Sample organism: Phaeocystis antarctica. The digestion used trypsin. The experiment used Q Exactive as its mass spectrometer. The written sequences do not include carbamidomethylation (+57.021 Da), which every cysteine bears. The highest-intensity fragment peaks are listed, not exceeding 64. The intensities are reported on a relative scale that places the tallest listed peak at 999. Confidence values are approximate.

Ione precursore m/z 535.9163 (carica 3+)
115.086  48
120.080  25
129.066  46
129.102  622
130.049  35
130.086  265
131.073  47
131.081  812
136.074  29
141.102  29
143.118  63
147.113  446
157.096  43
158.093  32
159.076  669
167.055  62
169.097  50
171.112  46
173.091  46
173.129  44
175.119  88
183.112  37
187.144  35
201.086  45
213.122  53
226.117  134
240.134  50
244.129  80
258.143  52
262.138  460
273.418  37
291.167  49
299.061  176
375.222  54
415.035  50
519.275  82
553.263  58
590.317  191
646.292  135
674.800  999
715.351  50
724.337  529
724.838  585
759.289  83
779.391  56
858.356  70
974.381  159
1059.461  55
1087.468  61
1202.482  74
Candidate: SAVGGERDEDASGLDK (prob. 99%)
Modifications: none | Chemical formula: C63H104N20O29 | Theoretical neutral mass: 1604.7278 Da | Mass error: -0.5 ppm | Matched intensity: 78% | Bonds covered: 9 of 15 | Source protein: Peptidase S49 N-terminal proteobacteria domain-containing protein (PANT1444_LOCUS17443, A0A7S0HWS2) | Location: 6-21 | Protein's organism: Phaeocystis antarctica
Peak assignments:
115.086  48 = none
120.080  25 = none
129.066  46 = none
129.102  622 = y1-H2O
130.049  35 = none
130.086  265 = y1-NH3
131.073  47 = none
131.081  812 = a2
136.074  29 = none
141.102  29 = none
143.118  63 = int(AV-CO)
147.113  446 = y1
157.096  43 = int(VG)
158.093  32 = none
159.076  669 = b2
167.055  62 = none
169.097  50 = none
171.112  46 = int(AV)
173.091  46 = none
173.129  44 = none
175.119  88 = none
183.112  37 = none
187.144  35 = none
201.086  45 = none
213.122  53 = none
226.117  134 = none
240.134  50 = b3-H2O
244.129  80 = y2-H2O
258.143  52 = b3
262.138  460 = y2
273.418  37 = none
291.167  49 = none
299.061  176 = none
375.222  54 = y3
415.035  50 = none
519.275  82 = y5
553.263  58 = y10^2+
590.317  191 = y6
646.292  135 = y12^2+
674.800  999 = y13^2+
715.351  50 = none
724.337  529 = y14^2+
724.838  585 = y14^2+ iso1
759.289  83 = none
779.391  56 = none
858.356  70 = none
974.381  159 = none
1059.461  55 = none
1087.468  61 = b11
1202.482  74 = none